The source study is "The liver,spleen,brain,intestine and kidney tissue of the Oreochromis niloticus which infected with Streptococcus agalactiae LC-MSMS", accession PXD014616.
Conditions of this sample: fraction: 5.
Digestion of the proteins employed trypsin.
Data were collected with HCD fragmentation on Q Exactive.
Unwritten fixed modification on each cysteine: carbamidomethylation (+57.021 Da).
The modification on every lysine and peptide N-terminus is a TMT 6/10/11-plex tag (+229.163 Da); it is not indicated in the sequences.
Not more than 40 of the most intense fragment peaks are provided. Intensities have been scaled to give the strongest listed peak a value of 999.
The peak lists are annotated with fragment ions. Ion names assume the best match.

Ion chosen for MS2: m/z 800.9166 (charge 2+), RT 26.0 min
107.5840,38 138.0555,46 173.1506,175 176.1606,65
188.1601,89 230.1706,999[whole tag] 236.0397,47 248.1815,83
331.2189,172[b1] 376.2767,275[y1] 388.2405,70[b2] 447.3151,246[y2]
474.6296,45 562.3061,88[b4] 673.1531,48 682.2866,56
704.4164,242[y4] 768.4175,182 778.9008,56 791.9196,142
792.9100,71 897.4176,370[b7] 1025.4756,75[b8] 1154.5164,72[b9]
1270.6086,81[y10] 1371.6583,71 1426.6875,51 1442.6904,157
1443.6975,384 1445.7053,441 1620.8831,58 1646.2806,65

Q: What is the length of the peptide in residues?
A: Peptide length = 11 residues.

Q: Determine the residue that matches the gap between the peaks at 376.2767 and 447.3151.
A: It works out to 71.0384, which fits alanine (A) (residue mass 71.0371).

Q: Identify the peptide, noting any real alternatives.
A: TGSSYGDQEAK (0.99)

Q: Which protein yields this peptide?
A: 1-acylglycerol-3-phosphate O-acyltransferase 3 (AGPAT3, I3J9G4), residues 364 to 374.